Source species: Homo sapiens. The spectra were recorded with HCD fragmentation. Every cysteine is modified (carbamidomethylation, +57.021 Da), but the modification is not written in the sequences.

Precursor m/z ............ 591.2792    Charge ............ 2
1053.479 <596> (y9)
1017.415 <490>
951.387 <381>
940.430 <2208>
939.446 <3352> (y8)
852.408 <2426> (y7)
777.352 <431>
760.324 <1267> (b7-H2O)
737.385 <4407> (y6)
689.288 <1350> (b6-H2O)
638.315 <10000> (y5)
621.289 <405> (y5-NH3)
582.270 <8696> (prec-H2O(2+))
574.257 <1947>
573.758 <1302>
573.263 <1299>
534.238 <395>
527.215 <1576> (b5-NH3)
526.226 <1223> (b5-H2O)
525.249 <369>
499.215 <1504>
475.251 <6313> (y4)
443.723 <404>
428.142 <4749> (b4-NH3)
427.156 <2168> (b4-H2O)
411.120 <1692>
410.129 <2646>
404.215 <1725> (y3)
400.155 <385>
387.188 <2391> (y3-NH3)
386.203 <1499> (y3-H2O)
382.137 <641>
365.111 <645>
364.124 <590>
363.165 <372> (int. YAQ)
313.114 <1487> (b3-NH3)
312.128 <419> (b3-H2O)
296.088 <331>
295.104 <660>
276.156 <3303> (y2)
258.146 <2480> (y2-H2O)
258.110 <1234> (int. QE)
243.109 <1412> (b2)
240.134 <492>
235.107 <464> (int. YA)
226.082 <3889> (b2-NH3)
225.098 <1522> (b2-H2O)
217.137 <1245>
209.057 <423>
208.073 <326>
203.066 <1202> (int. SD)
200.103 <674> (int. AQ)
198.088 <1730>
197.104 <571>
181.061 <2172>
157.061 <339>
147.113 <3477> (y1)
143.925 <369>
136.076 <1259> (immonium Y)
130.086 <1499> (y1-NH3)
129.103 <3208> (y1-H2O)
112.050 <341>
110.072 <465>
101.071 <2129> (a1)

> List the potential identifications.
QNSDVYAQEK [0.99]

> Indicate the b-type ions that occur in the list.
b2.